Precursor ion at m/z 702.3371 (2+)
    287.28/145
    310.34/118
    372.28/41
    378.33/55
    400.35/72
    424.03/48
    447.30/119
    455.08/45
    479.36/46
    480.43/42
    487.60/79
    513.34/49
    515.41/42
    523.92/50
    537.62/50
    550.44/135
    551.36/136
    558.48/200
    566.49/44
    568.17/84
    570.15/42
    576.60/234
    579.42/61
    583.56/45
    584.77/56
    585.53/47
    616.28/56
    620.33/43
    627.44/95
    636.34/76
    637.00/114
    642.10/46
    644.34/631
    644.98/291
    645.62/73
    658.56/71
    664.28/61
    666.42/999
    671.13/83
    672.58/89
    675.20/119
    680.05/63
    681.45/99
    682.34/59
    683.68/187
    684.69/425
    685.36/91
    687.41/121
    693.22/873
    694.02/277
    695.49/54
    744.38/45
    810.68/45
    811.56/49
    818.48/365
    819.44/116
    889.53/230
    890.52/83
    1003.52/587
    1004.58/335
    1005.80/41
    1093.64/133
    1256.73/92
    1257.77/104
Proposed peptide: DGNLNAIEEHYK picked at isotope +1 (confidence 99%)
PTMs: none; Elemental formula: C60H91N17O22; Theoretical neutral mass: 1401.6525 Da; Explained intensity: 47%; From protein: glucan 1,3-beta-glucosidase (M408DRAFT_14880, A0A0C3B4G9); Residues: 194-205; Species: Serendipita vermifera; Neutral mass: 1402.660 Da (M+1 peak); Residues the ladder does not order: G2-N3, I7-E8
Identified fragments: b3 287.28 | y2 310.34 | a4 372.28 | b4 400.35 | y3 447.30 | y4 576.60 | y11^2 644.34 | b7-NH3 681.45 | y5-H2O 687.41 | parent-H2O^2 693.22 | y6 818.48 | y6 13C 819.44 | y7 889.53 | y7 13C 890.52 | y8 1003.52 | y8 13C 1004.58 | b10 1093.64 | b11 1256.73

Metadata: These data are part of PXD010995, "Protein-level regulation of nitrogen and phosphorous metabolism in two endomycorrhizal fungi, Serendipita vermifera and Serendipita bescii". The sample was taken from Serendipita vermifera MAFF 305830. Experimental condition: method: 2D LC-MS/MS, LTQ Orbitrap. The digest was prepared with trypsin. Fragments were measured at unit resolution, so match them within 0.5 m/z.